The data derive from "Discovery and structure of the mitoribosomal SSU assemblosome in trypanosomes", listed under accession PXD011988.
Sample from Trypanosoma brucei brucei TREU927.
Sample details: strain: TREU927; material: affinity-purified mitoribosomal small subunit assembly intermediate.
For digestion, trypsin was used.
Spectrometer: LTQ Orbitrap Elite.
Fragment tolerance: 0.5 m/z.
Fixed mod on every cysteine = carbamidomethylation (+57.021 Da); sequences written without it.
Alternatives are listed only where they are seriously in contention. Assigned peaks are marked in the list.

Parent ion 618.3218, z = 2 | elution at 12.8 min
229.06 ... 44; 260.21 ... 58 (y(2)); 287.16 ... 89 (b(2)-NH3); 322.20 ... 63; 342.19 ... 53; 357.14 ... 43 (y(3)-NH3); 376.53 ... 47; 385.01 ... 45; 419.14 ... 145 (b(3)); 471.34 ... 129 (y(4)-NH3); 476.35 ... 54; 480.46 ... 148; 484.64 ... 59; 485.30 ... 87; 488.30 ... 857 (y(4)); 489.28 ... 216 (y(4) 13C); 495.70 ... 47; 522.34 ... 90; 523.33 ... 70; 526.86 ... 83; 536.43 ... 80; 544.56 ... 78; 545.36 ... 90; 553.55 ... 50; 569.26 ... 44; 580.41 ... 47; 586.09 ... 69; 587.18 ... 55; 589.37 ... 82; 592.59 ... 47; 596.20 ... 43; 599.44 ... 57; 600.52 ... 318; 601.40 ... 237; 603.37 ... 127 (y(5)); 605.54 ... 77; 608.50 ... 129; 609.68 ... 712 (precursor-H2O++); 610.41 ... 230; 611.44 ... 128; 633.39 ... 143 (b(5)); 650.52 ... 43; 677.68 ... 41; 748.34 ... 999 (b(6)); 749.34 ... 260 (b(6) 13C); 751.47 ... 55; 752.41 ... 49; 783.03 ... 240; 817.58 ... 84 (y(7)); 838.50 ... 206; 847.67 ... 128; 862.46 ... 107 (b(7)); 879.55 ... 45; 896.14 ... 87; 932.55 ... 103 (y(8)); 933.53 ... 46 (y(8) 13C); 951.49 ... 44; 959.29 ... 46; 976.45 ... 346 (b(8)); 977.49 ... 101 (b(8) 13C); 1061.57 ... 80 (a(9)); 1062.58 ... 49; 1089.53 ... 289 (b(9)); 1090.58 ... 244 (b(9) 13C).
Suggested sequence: FRDTIDNNLK, 99%
Chemical formula: C53H86N16O18
Monoisotopic mass: 1234.6306 Da
Bonds covered: 7 of 9
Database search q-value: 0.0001
Species: Trypanosoma brucei
Measured neutral mass: 1234.629 Da
Stretches of unproven order: F1-R2, T4-I5